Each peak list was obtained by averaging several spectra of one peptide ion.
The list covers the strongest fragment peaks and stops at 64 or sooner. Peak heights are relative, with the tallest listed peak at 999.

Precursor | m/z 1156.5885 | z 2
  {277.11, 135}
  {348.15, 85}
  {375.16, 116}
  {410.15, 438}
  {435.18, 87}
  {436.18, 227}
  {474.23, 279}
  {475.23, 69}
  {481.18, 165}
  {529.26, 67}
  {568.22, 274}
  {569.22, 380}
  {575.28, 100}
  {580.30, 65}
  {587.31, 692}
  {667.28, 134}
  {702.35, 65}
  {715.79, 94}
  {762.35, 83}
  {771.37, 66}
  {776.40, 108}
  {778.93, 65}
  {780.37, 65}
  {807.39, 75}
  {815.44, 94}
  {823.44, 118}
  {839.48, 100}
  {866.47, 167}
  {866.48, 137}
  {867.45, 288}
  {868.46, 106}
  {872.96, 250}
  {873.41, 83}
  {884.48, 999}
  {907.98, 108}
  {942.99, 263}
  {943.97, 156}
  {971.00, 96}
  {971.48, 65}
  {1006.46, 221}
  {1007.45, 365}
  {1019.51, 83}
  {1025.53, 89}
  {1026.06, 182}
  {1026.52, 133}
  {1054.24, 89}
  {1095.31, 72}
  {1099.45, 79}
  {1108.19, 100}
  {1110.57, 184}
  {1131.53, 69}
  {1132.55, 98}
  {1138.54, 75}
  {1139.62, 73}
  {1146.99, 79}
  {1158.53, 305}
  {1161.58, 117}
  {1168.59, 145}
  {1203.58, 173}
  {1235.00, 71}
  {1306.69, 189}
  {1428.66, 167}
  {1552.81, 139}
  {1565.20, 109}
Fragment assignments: 410.15 y3 +FED, 481.18 y4 +A, 568.22 y5 +S, 667.28 y6 +V, 780.37 y7 +L, 1006.46 y9 +PE, 1428.66 y13, 375.16 b3 +NYP, 474.23 b4 +V, 587.31 b5 +L, 884.48 b8 +PTV, 1110.57 b10 +PE, 1306.69 b12 +PV, 762.35 y7-H2O, 866.48 b8-H2O, 867.45 b8-NH3, 277.11 int. FE, 348.15 int. AFE, 435.18 int. SAFE, 475.23 b4+i, 868.46 b8-NH3+i
Peptide candidates:
  NYPVLPTVPEPVPELVSAFED, probability 99%
Molecular formula: C108H162N22O34
Calculated monoisotopic mass: 2311.1624 Da
Bonds covered: 11 of 20

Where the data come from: Material from Zea mays was analysed. Precursors were fragmented using CID.